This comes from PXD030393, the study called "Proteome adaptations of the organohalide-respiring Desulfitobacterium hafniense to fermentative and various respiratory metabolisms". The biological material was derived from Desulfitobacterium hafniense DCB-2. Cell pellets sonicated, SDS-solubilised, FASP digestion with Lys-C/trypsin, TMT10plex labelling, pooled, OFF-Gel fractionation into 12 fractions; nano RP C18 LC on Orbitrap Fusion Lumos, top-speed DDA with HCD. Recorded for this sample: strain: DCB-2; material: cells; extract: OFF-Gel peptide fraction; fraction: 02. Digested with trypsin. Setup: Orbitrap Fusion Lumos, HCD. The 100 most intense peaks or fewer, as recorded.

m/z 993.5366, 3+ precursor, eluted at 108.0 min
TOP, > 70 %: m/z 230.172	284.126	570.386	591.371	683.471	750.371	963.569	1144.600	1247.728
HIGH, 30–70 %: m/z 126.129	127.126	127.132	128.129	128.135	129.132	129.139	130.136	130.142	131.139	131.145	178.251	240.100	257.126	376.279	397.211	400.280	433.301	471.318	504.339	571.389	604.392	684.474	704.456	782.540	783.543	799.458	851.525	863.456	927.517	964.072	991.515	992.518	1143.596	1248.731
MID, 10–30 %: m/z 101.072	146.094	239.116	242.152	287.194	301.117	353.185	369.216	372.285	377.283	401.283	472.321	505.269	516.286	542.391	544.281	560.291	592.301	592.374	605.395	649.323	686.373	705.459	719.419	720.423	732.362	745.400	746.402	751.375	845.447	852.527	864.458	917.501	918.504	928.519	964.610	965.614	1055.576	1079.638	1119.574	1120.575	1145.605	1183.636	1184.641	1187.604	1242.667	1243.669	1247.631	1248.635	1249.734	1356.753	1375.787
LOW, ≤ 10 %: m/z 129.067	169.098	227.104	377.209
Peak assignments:
  101.072 imm(Q)
  126.129 reporter ion
  127.126 reporter ion
  127.132 reporter ion
  128.129 reporter ion
  128.135 reporter ion
  129.132 reporter ion
  129.139 reporter ion
  130.136 reporter ion
  130.142 reporter ion
  131.139 reporter ion
  131.145 reporter ion
  230.172 cleaved tag
  284.126 internal PAD
  301.117 internal ENG
  376.279 y1
  377.209 b1
  377.283 y1 isotope
  397.211 internal PADL
  433.301 y2
  504.339 y3
  505.269 b3
  544.281 internal PADLF
  591.371 y4
  592.301 b4
  592.374 y4 isotope
  649.323 b5
  686.373 b6-CH4SO
  704.456 y5
  705.459 y5 isotope
  732.362 b6-H2O
  750.371 b6
  751.375 b6 isotope
  799.458 b7-CH4SO
  845.447 b7-H2O
  851.525 y6
  852.527 y6 isotope
  863.456 b7
  864.458 b7 isotope
  927.517 b8-CH4SO
  928.519 b8-CH4SO isotope
  964.610 y7
  965.614 y7 isotope
  991.515 b8
  992.518 b8 isotope
  1055.576 b9-CH4SO
  1079.638 y8
  1119.574 b9
  1120.575 b9 isotope
  1183.636 b10-CH4SO
  1184.641 b10-CH4SO isotope
  1247.631 b10
  1247.728 y10
  1248.635 b10 isotope
  1248.731 y10 isotope
  1249.734 y10 2nd isotope
  1375.787 y12
Call: [+229.1629]-M[+15.9949]GASGTLQQQIENGAPADLFISAGK[+229.1629] (99%)
Calculated monoisotopic mass: 2977.5585 Da; Precursor mass error: +9.9 ppm; Intensity explained: 60%; Species: Desulfitobacterium hafniense; Measured neutral mass: 2977.588 Da; Stretches of unproven order: G2-A3, I11-N13, G14-A15, P16-A17